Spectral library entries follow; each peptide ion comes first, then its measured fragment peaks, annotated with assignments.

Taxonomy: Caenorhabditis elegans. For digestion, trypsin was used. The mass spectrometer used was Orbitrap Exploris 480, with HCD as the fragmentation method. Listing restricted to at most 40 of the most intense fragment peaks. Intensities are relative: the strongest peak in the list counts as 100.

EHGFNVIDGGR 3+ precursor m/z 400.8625
'120.080': 18 F immonium | '129.102': 8 | '157.133': 7 | '158.092': 11 y1-NH3 | '175.118': 24 y1 | '181.060': 5 | '217.080': 18 | '221.103': 6
'237.133': 5 | '249.097': 15 b2-H2O | '263.138': 32 | '267.107': 20 b2 | '272.170': 27 | '278.651': 88 | '289.160': 61 y3 | '311.141': 6
'320.146': 13 | '324.130': 7 b3 | '334.169': 10 | '343.172': 9 | '348.166': 8 | '364.122': 5 | '382.134': 15 | '386.180': 6 y4-H2O
'387.162': 7 y4-NH3 | '404.187': 100 y4 | '419.238': 46 | '471.196': 6 b4 | '474.242': 5 | '517.269': 36 y5 | '538.239': 22 | '556.296': 28
'567.227': 16 b5-H2O | '585.238': 34 b5 | '616.344': 5 y6 | '645.276': 6 | '656.308': 8 a6 | '666.292': 13 b6-H2O | '667.285': 8 b6-NH3 | '684.305': 40 b6
Assignment confidence: 99%